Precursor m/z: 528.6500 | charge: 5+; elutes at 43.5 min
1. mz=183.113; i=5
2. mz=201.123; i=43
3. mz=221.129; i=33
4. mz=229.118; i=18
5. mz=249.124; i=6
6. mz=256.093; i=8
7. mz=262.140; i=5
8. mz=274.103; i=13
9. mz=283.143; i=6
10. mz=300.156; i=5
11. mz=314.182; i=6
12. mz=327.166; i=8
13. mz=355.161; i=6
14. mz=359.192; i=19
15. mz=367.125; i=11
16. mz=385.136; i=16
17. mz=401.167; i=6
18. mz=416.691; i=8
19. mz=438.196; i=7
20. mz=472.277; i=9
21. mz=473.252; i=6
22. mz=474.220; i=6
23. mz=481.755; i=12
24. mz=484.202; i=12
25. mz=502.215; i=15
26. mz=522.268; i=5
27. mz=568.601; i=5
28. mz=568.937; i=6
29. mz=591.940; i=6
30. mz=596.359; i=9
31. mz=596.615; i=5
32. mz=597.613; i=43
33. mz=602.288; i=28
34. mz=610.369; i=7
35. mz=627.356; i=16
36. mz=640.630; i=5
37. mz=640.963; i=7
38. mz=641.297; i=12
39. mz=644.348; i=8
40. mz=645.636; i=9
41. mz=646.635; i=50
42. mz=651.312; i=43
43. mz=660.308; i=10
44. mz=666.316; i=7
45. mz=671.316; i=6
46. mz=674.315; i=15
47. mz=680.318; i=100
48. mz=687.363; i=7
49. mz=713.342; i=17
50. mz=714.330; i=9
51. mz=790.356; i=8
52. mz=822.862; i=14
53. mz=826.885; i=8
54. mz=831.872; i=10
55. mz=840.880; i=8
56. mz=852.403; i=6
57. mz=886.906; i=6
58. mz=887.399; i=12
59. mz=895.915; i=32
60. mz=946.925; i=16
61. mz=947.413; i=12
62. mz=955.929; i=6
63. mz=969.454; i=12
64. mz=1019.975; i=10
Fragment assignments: 262.140 -> y2 +DK, 359.192 -> y3 +P, 852.403 -> y14^2+, 568.601 -> y14^3+, 895.915 -> y15^2+ +S, 597.613 -> y15^3+, 969.454 -> y16^2+ +F, 646.635 -> y16^3+, 1019.975 -> y17^2+ +T, 680.318 -> y17^3+, 713.342 -> y18^3+ +V, 229.118 -> b2 +VE, 401.167 -> b4 +GD, 502.215 -> b5 +T, 886.906 -> y15-H2O^2+, 887.399 -> y15-NH3^2+, 484.202 -> b5-H2O, 201.123 -> a2, 474.220 -> a5, 221.129 -> int. TF-CO, 249.124 -> int. TF, 256.093 -> int. GDT-H2O, 274.103 -> int. GDT, 568.937 -> y14^3+ 13C
Suggested sequence: VEGDTVTFSFEMRSGREHNTPDK
Posterior probability: 0.90
Modifications: none
Formula: C111H171N33O40S
Intensity explained: 55%
Backbone bonds with an ion: 9 of 22
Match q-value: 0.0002
From protein: HECT domain E3 ubiquitin protein ligase 4 (Hectd4, E9Q2E4)
Position in protein: 1151-1173
Taxon: Mus musculus
Measured neutral mass: 2638.214 Da

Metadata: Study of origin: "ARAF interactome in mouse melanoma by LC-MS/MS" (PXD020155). Taxon: Mus musculus. The peptides come from proteins digested with trypsin. Acquired on Q Exactive HF-X with HCD.